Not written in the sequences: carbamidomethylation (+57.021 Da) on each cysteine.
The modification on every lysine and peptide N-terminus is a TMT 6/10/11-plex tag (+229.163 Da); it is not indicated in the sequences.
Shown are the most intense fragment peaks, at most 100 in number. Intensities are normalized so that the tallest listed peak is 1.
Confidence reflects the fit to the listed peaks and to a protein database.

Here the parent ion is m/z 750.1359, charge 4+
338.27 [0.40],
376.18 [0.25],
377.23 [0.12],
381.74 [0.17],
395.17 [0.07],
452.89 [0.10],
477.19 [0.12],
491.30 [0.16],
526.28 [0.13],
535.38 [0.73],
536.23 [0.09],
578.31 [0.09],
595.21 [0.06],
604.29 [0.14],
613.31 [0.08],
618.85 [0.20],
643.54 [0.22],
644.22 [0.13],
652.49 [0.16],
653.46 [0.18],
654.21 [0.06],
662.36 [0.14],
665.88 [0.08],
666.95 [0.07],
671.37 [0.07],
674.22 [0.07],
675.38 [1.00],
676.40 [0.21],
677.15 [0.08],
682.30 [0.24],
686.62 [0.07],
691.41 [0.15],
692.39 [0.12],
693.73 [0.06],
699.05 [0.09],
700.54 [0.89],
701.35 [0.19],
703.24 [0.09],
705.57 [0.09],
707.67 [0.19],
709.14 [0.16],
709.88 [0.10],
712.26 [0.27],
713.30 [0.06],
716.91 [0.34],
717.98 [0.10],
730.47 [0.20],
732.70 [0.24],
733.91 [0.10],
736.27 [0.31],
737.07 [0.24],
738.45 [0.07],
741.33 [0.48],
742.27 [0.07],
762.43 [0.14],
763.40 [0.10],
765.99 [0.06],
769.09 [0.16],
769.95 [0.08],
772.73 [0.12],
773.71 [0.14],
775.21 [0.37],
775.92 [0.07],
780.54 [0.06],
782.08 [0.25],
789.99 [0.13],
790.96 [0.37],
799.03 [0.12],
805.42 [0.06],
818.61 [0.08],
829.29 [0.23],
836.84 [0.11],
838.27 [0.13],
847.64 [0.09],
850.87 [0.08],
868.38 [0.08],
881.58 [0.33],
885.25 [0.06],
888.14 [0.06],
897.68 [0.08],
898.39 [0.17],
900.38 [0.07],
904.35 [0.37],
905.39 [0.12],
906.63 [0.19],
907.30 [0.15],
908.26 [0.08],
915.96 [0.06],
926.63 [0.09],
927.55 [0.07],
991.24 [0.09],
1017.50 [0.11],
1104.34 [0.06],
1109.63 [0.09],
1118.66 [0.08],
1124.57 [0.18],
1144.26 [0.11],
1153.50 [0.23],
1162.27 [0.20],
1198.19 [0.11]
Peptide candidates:
* TPS(+79.97)PLVLEGTIEQSS(+79.97)PPLSPTTK | 65%
* T(+79.97)PSPLVLEGTIEQSS(+79.97)PPLSPTTK | 30%
Source protein: Lymphocyte-specific protein 1 (LSP1, P33241) | Species: Homo sapiens
Matched peaks for the leading candidate:
675.38  y_4
700.54  b_11-H2O^2
535.38  y_8^2
338.27  y_4^2
790.96  y_12^2
904.35  b_6
881.58  b_14^2
376.18  y_1
676.40  y_4 isotope
762.43  y_5
477.19  y_2
905.39  b_6 isotope
1017.50  b_7
926.63  y_15^2
847.64  y_13^2
991.24  y_16^2
578.31  y_3
1118.66  b_18^2
613.31  y_10-H3PO4^2
674.22  b_4-H2O
805.42  b_5
595.21  b_3
915.96  b_15-H3PO4^2

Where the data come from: This one is from Homo sapiens. Recorded for this sample: material: liver biopsy; clinical group: chronic hepatitis C virus infection; treatment: before and after direct-acting antiviral therapy mixed in TMT plex. Analysis was carried out on Orbitrap Fusion. Expect fragment mass errors of up to 0.5 m/z.